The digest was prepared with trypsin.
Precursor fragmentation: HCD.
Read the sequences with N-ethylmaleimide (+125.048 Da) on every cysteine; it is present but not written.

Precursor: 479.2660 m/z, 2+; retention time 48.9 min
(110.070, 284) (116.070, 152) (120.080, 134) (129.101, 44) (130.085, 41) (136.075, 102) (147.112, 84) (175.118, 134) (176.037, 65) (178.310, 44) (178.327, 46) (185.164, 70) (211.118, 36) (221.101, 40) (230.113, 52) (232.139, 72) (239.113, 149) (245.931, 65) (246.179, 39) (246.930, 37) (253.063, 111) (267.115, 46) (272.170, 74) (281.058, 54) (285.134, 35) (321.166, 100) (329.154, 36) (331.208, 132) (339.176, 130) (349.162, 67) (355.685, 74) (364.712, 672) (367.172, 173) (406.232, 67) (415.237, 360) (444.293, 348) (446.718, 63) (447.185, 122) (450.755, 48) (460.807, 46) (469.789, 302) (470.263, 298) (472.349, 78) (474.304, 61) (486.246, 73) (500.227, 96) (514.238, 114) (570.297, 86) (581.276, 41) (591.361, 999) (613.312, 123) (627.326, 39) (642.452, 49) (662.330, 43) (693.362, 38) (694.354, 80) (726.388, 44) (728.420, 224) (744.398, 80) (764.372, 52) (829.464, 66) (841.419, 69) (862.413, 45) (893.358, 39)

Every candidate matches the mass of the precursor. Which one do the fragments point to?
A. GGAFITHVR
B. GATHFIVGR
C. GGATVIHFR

B, which is GATHFIVGR. Series b and y, matched ions: 2 for A, 15 for B and 2 for C.

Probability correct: 99%
Interpreted peaks:
110.07 imm(H)
120.08 imm(F)
175.12 y1
211.12 int. TH-CO
221.10 int. TH-H2O
230.11 b3
232.14 y2
239.11 int. TH
285.13 int. HF
331.21 y3
339.18 a4
349.16 b4-H2O
364.71 y6^2
367.17 b4
406.23 y7-H2O^2
415.24 y7^2
444.29 y4
450.76 y8^2
470.26 prec-H2O^2
486.25 a5
514.24 b5
591.36 y5
627.33 b6
726.39 b7
728.42 y6
829.46 y7